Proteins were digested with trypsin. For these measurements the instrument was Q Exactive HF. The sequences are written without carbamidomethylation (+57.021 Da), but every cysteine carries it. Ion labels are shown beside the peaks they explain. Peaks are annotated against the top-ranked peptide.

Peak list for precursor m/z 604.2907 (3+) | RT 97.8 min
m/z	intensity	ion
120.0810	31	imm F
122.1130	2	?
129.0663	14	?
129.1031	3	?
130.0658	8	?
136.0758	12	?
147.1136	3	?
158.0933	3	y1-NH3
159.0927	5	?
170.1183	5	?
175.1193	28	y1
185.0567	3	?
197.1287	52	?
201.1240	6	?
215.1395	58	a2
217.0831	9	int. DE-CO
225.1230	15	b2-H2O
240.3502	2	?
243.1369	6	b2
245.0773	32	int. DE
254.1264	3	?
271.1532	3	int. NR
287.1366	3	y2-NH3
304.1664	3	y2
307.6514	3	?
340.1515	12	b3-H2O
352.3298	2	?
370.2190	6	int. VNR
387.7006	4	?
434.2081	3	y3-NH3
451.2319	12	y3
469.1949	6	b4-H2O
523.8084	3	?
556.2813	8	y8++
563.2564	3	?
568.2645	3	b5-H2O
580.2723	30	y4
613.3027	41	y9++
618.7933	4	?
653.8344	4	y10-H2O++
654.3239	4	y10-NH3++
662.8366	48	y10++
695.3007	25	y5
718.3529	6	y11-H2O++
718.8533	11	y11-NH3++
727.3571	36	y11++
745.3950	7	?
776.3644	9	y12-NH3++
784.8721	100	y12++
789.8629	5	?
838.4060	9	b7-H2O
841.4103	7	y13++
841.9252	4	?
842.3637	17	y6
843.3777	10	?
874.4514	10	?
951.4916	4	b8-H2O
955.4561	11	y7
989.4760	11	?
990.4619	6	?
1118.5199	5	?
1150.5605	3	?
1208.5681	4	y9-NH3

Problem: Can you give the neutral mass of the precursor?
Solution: From (m/z − 1.00728) × 3 we get 1809.850 Da.

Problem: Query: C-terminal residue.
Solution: Arginine, R.

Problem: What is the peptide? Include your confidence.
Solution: EIDEVNRLFDEFER
Chance of being right: 0.99